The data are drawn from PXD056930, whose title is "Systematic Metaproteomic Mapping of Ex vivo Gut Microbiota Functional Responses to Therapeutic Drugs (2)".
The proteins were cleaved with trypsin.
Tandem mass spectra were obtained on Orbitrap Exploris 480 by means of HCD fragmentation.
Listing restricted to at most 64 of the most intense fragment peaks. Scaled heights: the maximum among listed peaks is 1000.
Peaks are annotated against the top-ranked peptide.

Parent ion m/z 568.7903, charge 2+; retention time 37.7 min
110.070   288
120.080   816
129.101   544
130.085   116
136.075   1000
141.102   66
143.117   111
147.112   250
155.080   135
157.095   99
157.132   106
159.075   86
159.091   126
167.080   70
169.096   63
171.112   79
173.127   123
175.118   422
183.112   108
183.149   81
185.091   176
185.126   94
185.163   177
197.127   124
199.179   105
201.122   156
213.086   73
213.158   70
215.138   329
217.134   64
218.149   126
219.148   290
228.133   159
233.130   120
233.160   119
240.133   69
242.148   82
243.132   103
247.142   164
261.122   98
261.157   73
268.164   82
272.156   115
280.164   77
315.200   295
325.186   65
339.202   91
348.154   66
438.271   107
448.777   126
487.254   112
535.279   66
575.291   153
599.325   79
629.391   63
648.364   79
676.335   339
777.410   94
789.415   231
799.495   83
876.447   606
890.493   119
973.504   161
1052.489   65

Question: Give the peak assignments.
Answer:
m/z 175.118: y1+ +R
m/z 575.291: y4+ +WVD
m/z 676.335: y5+ +T
m/z 789.415: y6+ +L
m/z 876.447: y7+ +S
m/z 973.504: y8+ +P
m/z 487.254: y8++
m/z 261.122: b2+ +YP
m/z 348.154: b3+ +S
m/z 233.130: a2+
m/z 136.075: immonium Y
m/z 159.091: immonium W

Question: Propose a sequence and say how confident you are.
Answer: YPSLTWVDR
Estimated confidence: almost certain, 99%
Probably mixed in: VFIELGYPAK/2 at m/z 568.82, with y1+ 147.112, y2+ 218.149, b2+ 247.142, y3+ 315.200, y5+ 535.279, y6+ 648.364, y7+ 777.410, y8+ 890.493